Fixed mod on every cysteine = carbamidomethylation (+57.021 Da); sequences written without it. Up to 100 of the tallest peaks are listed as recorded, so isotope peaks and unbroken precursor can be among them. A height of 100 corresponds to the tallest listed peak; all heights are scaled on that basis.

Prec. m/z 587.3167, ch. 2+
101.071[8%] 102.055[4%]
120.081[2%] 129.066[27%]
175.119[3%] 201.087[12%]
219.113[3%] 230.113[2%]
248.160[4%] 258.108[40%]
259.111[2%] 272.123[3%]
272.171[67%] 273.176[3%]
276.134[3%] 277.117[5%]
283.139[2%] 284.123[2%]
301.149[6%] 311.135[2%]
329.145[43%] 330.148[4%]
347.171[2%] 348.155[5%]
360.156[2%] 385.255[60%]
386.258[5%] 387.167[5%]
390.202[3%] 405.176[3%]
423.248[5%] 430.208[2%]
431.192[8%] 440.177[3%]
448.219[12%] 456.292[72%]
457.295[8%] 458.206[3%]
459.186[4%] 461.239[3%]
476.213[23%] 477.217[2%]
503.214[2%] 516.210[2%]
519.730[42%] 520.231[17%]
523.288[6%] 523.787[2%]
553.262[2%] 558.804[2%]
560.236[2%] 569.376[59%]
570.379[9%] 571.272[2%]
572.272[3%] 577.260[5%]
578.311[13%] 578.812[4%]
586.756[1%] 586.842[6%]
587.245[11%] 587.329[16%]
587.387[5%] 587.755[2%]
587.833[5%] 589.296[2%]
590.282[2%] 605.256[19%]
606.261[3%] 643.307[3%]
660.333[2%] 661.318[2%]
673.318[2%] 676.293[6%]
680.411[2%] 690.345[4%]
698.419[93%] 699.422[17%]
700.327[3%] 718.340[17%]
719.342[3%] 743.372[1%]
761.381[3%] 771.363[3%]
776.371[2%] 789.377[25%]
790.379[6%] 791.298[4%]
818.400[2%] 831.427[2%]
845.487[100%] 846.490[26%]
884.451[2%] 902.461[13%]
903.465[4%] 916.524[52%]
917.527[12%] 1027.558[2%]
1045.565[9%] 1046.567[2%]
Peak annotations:
| m/z | ion |
|---|---|
| 175.119 | y1 +R |
| 272.171 | y2 +P |
| 385.255 | y3 +L |
| 456.292 | y4 +A |
| 569.376 | y5 +I |
| 698.419 | y6 +E |
| 845.487 | y7 +F |
| 423.248 | y7²⁺ |
| 916.524 | y8 +A |
| 1045.565 | y9 +E |
| 523.288 | y9²⁺ |
| 558.804 | y10²⁺ +A |
| 129.066 | b2 +GA |
| 258.108 | b3 +E |
| 329.145 | b4 +A |
| 476.213 | b5 +F |
| 605.256 | b6 +E |
| 718.340 | b7 +I |
| 789.377 | b8 +A |
| 902.461 | b9 +L |
| 680.411 | y6-H2O |
| 1027.558 | y9-H2O |
| 311.135 | b4-H2O |
| 458.206 | b5-H2O |
| 700.327 | b7-H2O |
| 771.363 | b8-H2O |
| 884.451 | b9-H2O |
| 101.071 | a2 |
| 230.113 | a3 |
| 301.149 | a4 |
| 448.219 | a5 |
| 577.260 | a6 |
| 690.345 | a7 |
| 761.381 | a8 |
| 578.311 | precursor-H2O²⁺ |
| 201.087 | internal-AE |
| 219.113 | internal-AF |
| 272.123 | internal-AEA |
| 277.117 | internal-FE |
| 348.155 | internal-EAF |
| 390.202 | internal-FEI |
| 461.239 | internal-AFEI |
| 102.055 | immonium E |
| 120.081 | immonium F |
| 259.111 | b3 isotope |
| 273.176 | y2 isotope |
| 330.148 | b4 isotope |
| 386.258 | y3 isotope |
| 457.295 | y4 isotope |
| 477.217 | b5 isotope |
| 523.787 | y9²⁺ isotope |
| 570.379 | y5 isotope |
| 578.812 | precursor-H2O²⁺ isotope |
| 606.261 | b6 isotope |
| 699.422 | y6 isotope |
| 719.342 | b7 isotope |
| 790.379 | b8 isotope |
| 846.490 | y7 isotope |
| 903.465 | b9 isotope |
| 917.527 | y8 isotope |
| 1046.567 | y9 isotope |
Suggested sequence: GAEAFEIALPR, 99%
Monoisotopic mass: 1172.6190 Da
Error: -0.1 ppm
Intensity explained: 84%
Backbone bonds with an ion: 10 of 10
Neutral mass: 1172.619 Da
Order not fixed by the main ion series: none

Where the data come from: Sample conditions: run type: standard. Spectra were acquired by HCD fragmentation. Sample: chemically synthesised peptides.